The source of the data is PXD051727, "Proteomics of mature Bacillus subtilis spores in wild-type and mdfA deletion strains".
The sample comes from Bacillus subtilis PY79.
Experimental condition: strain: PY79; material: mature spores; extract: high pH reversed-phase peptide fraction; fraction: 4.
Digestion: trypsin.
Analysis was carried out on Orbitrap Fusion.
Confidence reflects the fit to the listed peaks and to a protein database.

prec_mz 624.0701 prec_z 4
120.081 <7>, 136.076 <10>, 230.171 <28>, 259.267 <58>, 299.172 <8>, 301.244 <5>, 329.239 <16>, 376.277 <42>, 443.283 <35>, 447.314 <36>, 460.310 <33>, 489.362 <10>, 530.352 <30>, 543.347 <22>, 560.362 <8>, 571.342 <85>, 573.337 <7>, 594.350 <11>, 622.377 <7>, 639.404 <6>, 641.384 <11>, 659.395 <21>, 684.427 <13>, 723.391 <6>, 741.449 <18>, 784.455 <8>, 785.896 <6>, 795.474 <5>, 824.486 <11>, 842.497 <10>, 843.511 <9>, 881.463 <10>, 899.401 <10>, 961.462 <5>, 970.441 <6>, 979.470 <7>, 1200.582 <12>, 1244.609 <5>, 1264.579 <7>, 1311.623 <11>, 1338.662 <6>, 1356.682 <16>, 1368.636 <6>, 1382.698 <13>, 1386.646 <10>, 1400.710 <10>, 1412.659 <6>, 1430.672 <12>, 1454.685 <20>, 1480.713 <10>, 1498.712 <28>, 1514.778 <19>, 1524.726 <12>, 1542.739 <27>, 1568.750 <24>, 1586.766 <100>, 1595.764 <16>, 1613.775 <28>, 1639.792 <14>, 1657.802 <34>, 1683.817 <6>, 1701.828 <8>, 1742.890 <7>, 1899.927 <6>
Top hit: (+229.16)-VNQIGTLTETFDAIEM(+15.99)AK(+229.16) with a calcium ion in place of two protons (+37.947 Da); the site is not settled - 90%
Measured neutral mass: 2492.251 Da
Ion assignments: {"120.081": "immonium F", "230.171": "tag ion", "299.172": "internal QIG", "301.244": "a1+", "329.239": "b1+", "376.277": "y1+", "443.283": "b2+", "447.314": "y2+", "530.352": "y3-CH4SO+", "543.347": "a3+", "571.342": "b3+", "594.350": "y3+", "659.395": "y4-CH4SO+", "684.427": "b4+", "723.391": "y4+", "741.449": "b5+", "824.486": "b6-H2O+", "842.497": "b6+", "843.511": "y6-CH4SO+", "1244.609": "y9-CH4SO+", "1568.750": "b12-H2O+", "1586.766": "b12+", "1639.792": "b13-H2O+", "1657.802": "b13+", "1899.927": "b15+"}